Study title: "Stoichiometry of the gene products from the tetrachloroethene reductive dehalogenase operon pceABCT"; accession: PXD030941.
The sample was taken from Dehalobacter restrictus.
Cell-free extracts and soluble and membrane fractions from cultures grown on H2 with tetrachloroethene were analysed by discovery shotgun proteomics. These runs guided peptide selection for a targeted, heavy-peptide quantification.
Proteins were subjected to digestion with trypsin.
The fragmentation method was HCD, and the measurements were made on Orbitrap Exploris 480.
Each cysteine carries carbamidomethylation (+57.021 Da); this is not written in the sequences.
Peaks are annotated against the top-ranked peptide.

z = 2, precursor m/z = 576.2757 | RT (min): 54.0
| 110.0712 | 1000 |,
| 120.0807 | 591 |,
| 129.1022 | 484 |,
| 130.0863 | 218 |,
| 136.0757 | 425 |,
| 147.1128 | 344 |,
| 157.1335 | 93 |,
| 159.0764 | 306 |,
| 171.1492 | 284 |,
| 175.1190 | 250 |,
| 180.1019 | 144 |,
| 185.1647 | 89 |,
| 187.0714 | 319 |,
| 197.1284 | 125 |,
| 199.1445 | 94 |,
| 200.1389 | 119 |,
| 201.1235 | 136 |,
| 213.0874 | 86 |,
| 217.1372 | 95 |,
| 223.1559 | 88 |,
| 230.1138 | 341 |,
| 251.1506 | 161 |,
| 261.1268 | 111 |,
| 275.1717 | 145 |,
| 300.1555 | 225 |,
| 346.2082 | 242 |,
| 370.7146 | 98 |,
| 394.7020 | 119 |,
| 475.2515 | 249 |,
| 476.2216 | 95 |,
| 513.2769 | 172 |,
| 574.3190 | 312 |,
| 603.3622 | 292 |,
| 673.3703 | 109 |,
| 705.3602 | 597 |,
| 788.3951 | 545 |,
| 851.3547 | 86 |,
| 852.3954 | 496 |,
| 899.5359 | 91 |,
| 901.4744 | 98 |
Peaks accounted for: 147.1128 y1 | 275.1717 y3 | 346.2082 y4 | 475.2515 y5 | 574.3190 y6 | 705.3602 y7 | 852.3954 y8 | 187.0714 b2 | 300.1555 b3 | 129.1022 y1-H2O | 130.0863 y1-NH3 | 200.1389 y2-H2O | 201.1235 y2-NH3 | 788.3951 y8-CH4SO | 159.0764 a2
Candidate peptides:
  DAIM[+15.9949]MVEAGAK, confident
Mods: oxidation on M4; Molecular formula: C47H82N12O17S2; Error: +0.5 ppm; Share of listed intensity explained: 48%; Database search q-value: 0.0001; Precursor neutral mass: 1150.537 Da; Residues the ladder does not order: D1-A2, G9-A10